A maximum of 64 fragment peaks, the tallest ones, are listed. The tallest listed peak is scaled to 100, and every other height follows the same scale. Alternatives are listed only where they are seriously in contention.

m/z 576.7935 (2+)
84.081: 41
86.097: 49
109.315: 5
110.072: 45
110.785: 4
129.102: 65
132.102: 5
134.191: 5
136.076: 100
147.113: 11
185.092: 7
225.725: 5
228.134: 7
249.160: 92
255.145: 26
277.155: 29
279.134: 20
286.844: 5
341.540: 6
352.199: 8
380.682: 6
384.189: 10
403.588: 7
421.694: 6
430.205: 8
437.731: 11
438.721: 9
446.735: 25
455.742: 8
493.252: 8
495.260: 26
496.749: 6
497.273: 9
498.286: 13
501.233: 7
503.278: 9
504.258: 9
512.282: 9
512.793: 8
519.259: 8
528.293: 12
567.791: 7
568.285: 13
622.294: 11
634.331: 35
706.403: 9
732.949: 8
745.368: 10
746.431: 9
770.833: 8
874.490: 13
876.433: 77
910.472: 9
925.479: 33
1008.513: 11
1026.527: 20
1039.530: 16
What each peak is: imm(L/I) at 86.097; imm(H) at 110.072; imm(Y) at 136.076; internal LN at 228.134; a2 at 249.160; y2 at 255.145; b2 at 277.155; y3 at 384.189; y7-NH3++ at 430.205; y7++ at 438.721; internal LNQH at 493.252; y8++ at 495.260; y4 at 497.273; b4 at 519.259; precursor-H2O++ at 567.791; precursor-NH3++ at 568.285; y5 at 634.331; y6-NH3 at 745.368; y7 at 876.433
Peptide call: YLNQHIEHV [99%]
Mods: none
Calculated mass: 1151.5724 Da
Precursor error: +0.1 ppm
Share of listed intensity explained: 55%
Cleavages seen: 6 of 8
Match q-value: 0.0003
Source protein: DNA excision repair protein ERCC-5 (ERCC5, P28715)
Residues: 242-250

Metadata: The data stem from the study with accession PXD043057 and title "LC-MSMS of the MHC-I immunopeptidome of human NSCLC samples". The sample analysed here came from Homo sapiens. Conditions of this sample: material: lung tumor tissue; clinical group: non-small cell lung carcinoma; extract: MHC class I immunoprecipitation (W6/32), eluted peptides. Proteolytic digestion was not part of the sample preparation. Run on orbitrap.